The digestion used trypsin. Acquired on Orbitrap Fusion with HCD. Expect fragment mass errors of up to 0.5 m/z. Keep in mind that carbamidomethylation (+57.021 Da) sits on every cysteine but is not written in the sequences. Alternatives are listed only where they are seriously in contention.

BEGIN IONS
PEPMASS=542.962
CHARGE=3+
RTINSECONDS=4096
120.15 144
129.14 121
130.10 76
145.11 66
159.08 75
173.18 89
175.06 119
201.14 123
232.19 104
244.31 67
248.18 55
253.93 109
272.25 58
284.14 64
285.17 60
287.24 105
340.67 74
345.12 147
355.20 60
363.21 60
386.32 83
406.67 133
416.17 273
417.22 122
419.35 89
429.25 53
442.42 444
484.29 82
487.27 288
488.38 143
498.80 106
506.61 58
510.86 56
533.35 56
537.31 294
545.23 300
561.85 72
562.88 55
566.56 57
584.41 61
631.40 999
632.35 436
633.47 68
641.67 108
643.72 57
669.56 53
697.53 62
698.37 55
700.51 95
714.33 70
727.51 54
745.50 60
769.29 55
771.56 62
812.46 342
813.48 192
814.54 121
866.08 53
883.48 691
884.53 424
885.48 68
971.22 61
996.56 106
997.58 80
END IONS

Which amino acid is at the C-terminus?
Arginine [R].

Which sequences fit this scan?
RPGWSLDALSGAALGR
Reliability: 99%
Competing matches: none found

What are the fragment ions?
a1 129.14; imm W 159.08; y3++ 173.18; y1 175.06; y2 232.19; y5++ 244.31; b2 253.93; y3 345.12; b7++ 406.67; y4 416.17; b8++ 442.42; y5 487.27; b9++ 498.80; precursor-H2O+++ 537.31; b5 584.41; y7 631.40; y7 13C 632.35; b13++ 641.67; b6 697.53; b7 812.46; b7 13C 813.48; b8 883.48; b8 13C 884.53; b9 996.56; b9 13C 997.58